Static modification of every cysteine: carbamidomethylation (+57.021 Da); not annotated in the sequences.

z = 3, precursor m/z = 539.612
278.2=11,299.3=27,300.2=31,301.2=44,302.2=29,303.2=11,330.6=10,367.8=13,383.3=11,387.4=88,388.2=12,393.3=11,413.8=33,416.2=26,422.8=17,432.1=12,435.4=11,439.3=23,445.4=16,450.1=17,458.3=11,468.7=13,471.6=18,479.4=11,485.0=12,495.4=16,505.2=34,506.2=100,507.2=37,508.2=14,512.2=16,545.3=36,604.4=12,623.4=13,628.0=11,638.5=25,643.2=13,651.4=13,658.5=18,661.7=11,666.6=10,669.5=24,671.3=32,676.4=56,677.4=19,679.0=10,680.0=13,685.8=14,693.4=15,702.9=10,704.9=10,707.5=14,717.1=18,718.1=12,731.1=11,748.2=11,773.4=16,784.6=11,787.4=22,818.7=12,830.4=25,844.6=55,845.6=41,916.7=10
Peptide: RFQLLEGPPEAM[Oxidation]GR
Assignment confidence: 0.99
Calculated mass: 1615.8141 Da
Matched intensity: 30%
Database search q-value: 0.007
Observed mass: 1615.814 Da
Annotated peaks:
278.2=11 <none>,299.3=27 <none>,300.2=31 <none>,301.2=44 <none>,302.2=29 <none>,303.2=11 <none>,330.6=10 <none>,367.8=13 <none>,383.3=11 <none>,387.4=88 <y7^2+>,388.2=12 <none>,393.3=11 <none>,413.8=33 <none>,416.2=26 <none>,422.8=17 <b7^2+>,432.1=12 <b3 or y4-H2O>,435.4=11 <none>,439.3=23 <none>,445.4=16 <none>,450.1=17 <y4>,458.3=11 <none>,468.7=13 <none>,471.6=18 <none>,479.4=11 <none>,485.0=12 <none>,495.4=16 <none>,505.2=34 <none>,506.2=100 <none>,507.2=37 <none>,508.2=14 <none>,512.2=16 <none>,545.3=36 <b4>,604.4=12 <none>,623.4=13 <none>,628.0=11 <none>,638.5=25 <none>,643.2=13 <none>,651.4=13 <none>,658.5=18 <b5>,661.7=11 <none>,666.6=10 <none>,669.5=24 <none>,671.3=32 <none>,676.4=56 <y6>,677.4=19 <y6 isotope>,679.0=10 <none>,680.0=13 <none>,685.8=14 <none>,693.4=15 <b12^2+>,702.9=10 <none>,704.9=10 <none>,707.5=14 <none>,717.1=18 <none>,718.1=12 <none>,731.1=11 <y13^2+>,748.2=11 <none>,773.4=16 <y7>,784.6=11 <none>,787.4=22 <b6>,818.7=12 <none>,830.4=25 <y8>,844.6=55 <b7>,845.6=41 <none>,916.7=10 <none>

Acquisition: The analysed material came from Sus scrofa domesticus. The study characterises the proteomes of boar epididymal spermatozoa, ejaculated spermatozoa and seminal plasma to identify seminal plasma proteins bound to ejaculated sperm. Pooled samples from several boars were separated by SDS-PAGE into 20 gel bands each, and each band was analysed by nanoLC-MS/MS, in technical triplicate for the sperm samples. Cleaved with trypsin. Fragmentation by CID; spectra measured on LTQ Orbitrap Velos. Low-resolution MS/MS; allow 0.5 m/z on fragment masses.